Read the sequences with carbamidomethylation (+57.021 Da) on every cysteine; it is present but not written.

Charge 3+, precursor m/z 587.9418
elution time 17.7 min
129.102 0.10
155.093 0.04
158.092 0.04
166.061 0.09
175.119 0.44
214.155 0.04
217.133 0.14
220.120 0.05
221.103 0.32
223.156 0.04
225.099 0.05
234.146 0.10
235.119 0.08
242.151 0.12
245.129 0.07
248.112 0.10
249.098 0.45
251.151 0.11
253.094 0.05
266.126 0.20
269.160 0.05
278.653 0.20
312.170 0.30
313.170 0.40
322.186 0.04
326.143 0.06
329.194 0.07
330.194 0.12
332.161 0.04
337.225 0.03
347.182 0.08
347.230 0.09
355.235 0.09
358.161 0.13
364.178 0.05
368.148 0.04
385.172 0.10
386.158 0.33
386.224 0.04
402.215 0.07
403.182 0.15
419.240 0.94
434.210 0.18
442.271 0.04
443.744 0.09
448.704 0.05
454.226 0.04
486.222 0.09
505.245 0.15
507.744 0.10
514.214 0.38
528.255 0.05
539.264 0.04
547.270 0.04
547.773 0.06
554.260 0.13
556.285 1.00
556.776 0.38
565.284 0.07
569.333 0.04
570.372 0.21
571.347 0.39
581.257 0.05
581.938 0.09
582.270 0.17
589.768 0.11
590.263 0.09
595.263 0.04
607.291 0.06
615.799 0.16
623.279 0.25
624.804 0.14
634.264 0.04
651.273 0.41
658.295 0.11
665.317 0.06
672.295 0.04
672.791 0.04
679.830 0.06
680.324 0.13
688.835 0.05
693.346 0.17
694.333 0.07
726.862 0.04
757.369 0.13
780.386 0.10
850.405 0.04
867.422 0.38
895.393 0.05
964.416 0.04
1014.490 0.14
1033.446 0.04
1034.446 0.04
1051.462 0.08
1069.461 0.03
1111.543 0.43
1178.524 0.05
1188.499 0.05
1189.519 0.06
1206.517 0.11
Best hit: (-17.03)-QHHQHPFSSHHPFR
Reliability: near certain
Competing matches: none in contention
Modifications: cyclisation to pyroglutamate on the N-terminus
Theoretical neutral mass: 1760.8033 Da
Mass error: +0.2 ppm
Explained intensity: 59%
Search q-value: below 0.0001
From protein: Cystatin fetuin-A-type domain-containing protein (ahsg1, A0A8P4FWC9)
Location: 342-355
Protein's organism: Dicentrarchus labrax
Measured neutral mass: 1760.804 Da
Peak annotations:
175.119: y1
322.186: y2
419.240: y3
278.653: y4²⁺
347.182: y5²⁺
780.386: y6
867.422: y7
434.210: y7²⁺
1014.490: y8
507.744: y8²⁺
1111.543: y9
624.804: y10²⁺
688.835: y11²⁺
757.369: y12²⁺
505.245: y12³⁺
249.098: b2
386.158: b3
514.214: b4
651.273: b5
326.143: b5²⁺
895.393: b7
1069.461: b9
1206.517: b10
672.295: b11²⁺
158.092: y1-NH3
402.215: y3-NH3
539.264: y4-NH3
850.405: y7-NH3
547.270: y9-H2O²⁺
615.799: y10-H2O²⁺
679.830: y11-H2O²⁺
680.324: y11-NH3²⁺
368.148: b3-H2O
964.416: b8-H2O
1051.462: b9-H2O
1188.499: b10-H2O
221.103: a2
358.161: a3
486.222: a4
623.279: a5
1178.524: a10
581.938: p-H2O³⁺
582.270: p-NH3³⁺
217.133: int. PF-CO
225.099: int. SH
235.119: int. HP
245.129: int. PF
266.126: int. HQ
332.161: int. PFS
403.182: int. HHQ
672.791: b11²⁺ 13C

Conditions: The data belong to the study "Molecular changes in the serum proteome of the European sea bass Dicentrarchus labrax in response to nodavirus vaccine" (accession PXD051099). Biological source: Dicentrarchus labrax. Sample details: material: blood serum. The proteins had been digested by trypsin. Instrument used: Orbitrap Exploris 480.